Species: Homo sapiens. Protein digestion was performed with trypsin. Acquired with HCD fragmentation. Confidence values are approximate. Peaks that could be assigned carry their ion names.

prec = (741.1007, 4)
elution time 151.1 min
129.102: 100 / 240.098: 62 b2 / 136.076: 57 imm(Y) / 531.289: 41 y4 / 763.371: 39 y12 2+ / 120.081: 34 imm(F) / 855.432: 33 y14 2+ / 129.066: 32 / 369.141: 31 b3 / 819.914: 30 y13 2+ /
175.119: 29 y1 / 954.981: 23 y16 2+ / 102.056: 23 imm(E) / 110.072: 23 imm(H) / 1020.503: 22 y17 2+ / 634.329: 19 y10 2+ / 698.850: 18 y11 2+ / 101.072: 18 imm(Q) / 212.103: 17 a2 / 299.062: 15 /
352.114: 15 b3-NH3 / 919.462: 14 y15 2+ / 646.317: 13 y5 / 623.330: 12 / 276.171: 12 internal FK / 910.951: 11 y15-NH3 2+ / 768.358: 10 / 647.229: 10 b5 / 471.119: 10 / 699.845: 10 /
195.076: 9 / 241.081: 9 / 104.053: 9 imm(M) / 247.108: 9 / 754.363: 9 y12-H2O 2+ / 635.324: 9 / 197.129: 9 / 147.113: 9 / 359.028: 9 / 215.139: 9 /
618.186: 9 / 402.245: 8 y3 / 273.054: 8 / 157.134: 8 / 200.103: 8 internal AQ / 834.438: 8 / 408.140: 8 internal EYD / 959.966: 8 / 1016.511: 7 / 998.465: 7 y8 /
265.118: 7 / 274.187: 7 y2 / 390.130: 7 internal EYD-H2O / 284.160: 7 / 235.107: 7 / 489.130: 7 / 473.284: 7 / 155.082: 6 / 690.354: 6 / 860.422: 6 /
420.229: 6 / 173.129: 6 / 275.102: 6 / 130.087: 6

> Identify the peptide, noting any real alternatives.
[Gln->pyro-Glu]-QQEYDFKMAQALEELRSQHDEQVR (secure, 99%)

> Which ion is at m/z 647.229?
m/z 647.229 corresponds to b5, i.e. the first 5 residues (QQEYD), charge 1+.